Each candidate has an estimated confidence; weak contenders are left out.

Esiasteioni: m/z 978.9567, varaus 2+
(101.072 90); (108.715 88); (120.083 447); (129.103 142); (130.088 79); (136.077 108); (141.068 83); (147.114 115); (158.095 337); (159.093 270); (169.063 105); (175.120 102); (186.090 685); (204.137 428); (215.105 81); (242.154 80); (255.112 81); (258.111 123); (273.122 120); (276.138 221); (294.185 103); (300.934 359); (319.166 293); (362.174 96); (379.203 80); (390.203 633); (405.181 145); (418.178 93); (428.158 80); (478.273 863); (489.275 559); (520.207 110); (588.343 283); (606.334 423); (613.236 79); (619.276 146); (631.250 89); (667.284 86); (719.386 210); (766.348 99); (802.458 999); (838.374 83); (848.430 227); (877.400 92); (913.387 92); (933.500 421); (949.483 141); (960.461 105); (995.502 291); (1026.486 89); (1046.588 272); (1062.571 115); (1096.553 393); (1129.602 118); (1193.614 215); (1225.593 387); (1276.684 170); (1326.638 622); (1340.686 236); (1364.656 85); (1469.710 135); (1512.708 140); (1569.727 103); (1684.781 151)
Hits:
  NASN[Deamidated]GWTETFEMVVADGK	75%
  NASNGWTETFEMVVADGK at M+1	15%
A deamidated peptide is hard to tell from a heavier isotope of the unmodified one.
From protein: FMN-binding protein (CKN69_03470, A0A7Z8CZV3); Protein's organism: Carnobacterium divergens; Precursor neutral mass: 1955.899 Da
Fragment assignments, taking the likeliest candidate:
(101.072 90) "unassigned"; (108.715 88) "unassigned"; (120.083 447) "imm(F)"; (129.103 142) "y1-H2O"; (130.088 79) "y1-NH3"; (136.077 108) "unassigned"; (141.068 83) "unassigned"; (147.114 115) "y1"; (158.095 337) "a2"; (159.093 270) "imm(W)"; (169.063 105) "b2-NH3"; (175.120 102) "unassigned"; (186.090 685) "b2"; (204.137 428) "y2"; (215.105 81) "unassigned"; (242.154 80) "unassigned"; (255.112 81) "b3-H2O"; (258.111 123) "unassigned"; (273.122 120) "b3"; (276.138 221) "unassigned"; (294.185 103) "unassigned"; (300.934 359) "unassigned"; (319.166 293) "y3"; (362.174 96) "unassigned"; (379.203 80) "unassigned"; (390.203 633) "y4"; (405.181 145) "unassigned"; (418.178 93) "unassigned"; (428.158 80) "unassigned"; (478.273 863) "unassigned"; (489.275 559) "y5"; (520.207 110) "unassigned"; (588.343 283) "y6"; (606.334 423) "unassigned"; (613.236 79) "b6-H2O"; (619.276 146) "unassigned"; (631.250 89) "b6"; (667.284 86) "unassigned"; (719.386 210) "y7"; (766.348 99) "unassigned"; (802.458 999) "unassigned"; (838.374 83) "unassigned"; (848.430 227) "y8"; (877.400 92) "y16-H2O^2"; (913.387 92) "unassigned"; (933.500 421) "unassigned"; (949.483 141) "unassigned"; (960.461 105) "unassigned"; (995.502 291) "y9"; (1026.486 89) "unassigned"; (1046.588 272) "unassigned"; (1062.571 115) "unassigned"; (1096.553 393) "y10"; (1129.602 118) "unassigned"; (1193.614 215) "unassigned"; (1225.593 387) "y11"; (1276.684 170) "unassigned"; (1326.638 622) "y12"; (1340.686 236) "unassigned"; (1364.656 85) "unassigned"; (1469.710 135) "unassigned"; (1512.708 140) "y13"; (1569.727 103) "y14"; (1684.781 151) "y15"

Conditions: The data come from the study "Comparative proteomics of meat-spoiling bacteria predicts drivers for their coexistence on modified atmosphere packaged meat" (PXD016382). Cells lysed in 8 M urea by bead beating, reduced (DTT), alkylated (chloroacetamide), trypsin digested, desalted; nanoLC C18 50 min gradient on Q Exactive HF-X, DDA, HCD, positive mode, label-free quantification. Sample details: material: bacterial cells; medium: meat simulation medium; time: exponential growth phase. Cleavage enzyme: trypsin. Instrument used: Q Exactive HF-X. Fragmentation used: HCD.